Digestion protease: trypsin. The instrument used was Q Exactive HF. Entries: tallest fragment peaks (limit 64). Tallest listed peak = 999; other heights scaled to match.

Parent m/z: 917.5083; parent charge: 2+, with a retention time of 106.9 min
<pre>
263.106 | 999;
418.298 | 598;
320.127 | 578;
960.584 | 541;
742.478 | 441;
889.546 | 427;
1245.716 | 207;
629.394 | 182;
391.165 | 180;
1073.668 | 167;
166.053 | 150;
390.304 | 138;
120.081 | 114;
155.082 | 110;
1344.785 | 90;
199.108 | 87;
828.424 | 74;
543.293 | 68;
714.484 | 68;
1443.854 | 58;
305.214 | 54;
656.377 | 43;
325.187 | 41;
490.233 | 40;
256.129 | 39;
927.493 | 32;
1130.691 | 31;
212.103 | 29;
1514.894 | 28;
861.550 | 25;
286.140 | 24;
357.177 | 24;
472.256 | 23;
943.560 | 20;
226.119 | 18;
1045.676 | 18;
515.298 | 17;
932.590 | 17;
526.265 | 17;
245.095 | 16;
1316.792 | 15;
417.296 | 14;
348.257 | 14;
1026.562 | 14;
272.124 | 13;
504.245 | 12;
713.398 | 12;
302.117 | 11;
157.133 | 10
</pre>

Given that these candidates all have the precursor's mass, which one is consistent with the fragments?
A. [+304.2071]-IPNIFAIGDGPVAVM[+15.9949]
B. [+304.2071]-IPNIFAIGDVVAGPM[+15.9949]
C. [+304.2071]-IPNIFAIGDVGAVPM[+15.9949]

B, that is, [+304.2071]-IPNIFAIGDVVAGPM[+15.9949]. For the b and y ions, the match counts are 9 for A, 16 for B and 12 for C.

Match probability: 99%
Explained peaks:
- 120.081: Imm-F
- 155.082: internal GP
- 166.053: y1+
- 199.108: y2-CH4SO+
- 212.103: internal PN
- 226.119: internal AGP
- 245.095: y2-H2O+
- 256.129: y3-CH4SO+
- 263.106: y2+
- 272.124: internal GDV
- 286.140: internal IGD
- 302.117: y3-H2O+
- 305.214: whole tag
- 320.127: y3+
- 325.187: internal PNI
- 357.177: internal AIGD
- 390.304: a1+
- 391.165: y4+
- 418.298: b1+
- 472.256: internal PNIF
- 490.233: y5+
- 543.293: internal PNIFA
- 629.394: b3+
- 656.377: internal PNIFAI
- 714.484: a4+
- 742.478: b4+
- 861.550: a5+
- 889.546: b5+
- 932.590: a6+
- 943.560: b6-NH3+
- 960.584: b6+
- 1045.676: a7+
- 1073.668: b7+
- 1130.691: b8+
- 1245.716: b9+
- 1316.792: a10+
- 1344.785: b10+
- 1443.854: b11+
- 1514.894: b12+